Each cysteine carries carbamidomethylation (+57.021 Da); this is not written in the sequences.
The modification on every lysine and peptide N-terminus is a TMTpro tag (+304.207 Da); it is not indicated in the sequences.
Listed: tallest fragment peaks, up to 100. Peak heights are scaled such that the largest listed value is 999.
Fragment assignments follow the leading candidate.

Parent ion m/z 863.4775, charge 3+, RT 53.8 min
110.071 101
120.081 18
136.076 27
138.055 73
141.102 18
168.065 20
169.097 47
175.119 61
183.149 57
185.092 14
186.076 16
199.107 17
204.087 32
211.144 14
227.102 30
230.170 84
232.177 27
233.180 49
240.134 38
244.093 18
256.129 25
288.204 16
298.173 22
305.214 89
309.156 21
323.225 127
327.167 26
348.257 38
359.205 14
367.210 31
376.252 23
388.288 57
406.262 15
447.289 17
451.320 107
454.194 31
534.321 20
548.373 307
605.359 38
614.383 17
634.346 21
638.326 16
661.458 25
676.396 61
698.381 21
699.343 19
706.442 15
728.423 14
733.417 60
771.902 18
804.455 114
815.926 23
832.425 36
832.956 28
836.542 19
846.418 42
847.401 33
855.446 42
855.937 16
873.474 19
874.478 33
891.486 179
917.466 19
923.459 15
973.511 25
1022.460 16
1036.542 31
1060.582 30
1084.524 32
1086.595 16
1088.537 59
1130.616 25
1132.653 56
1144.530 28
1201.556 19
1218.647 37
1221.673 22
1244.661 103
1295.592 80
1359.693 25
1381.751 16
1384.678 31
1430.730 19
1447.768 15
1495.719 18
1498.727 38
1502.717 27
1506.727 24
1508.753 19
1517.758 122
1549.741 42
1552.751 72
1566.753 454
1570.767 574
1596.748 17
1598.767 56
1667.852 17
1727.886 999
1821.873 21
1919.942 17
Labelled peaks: 451.320: y1 +K | 548.373: y2 +P | 661.458: y3 +I | 1132.653: y8 | 376.252: b1 +A | 447.289: b2 +A | 534.321: b3 +S | 605.359: b4 +A | 676.396: b5 +A | 733.417: b6 +G | 804.455: b7 +A | 891.486: b8 +S | 1130.616: b11 +PAA | 873.474: b8-H2O | 348.257: a1 | 305.214: cleaved tag
ID: AASAAGASPAASPAAPESGTIPK
Conf.: high
Modifications: only the fixed ones
Theoretical neutral mass: 2587.4103 Da
Precursor error: +0.2 ppm
Share of listed intensity explained: 20%
Taxon: Rattus norvegicus
Neutral mass: 2587.411 Da
Order taken from the database: P9-A11, S12-A15, P16-T20

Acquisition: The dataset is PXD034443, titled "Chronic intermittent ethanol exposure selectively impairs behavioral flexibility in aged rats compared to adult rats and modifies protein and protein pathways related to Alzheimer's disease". Sample species: Rattus norvegicus. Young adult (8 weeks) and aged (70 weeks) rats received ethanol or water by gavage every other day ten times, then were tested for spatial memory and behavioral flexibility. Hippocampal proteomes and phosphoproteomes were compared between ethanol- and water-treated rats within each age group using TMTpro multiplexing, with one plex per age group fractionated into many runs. Recorded for this sample: material: hippocampus; time: aged (70 weeks old at start); tmt mix: ethanol gavage and water gavage rats; fraction: 24. Protease for the digest: trypsin. The instrument in this experiment was Q Exactive HF.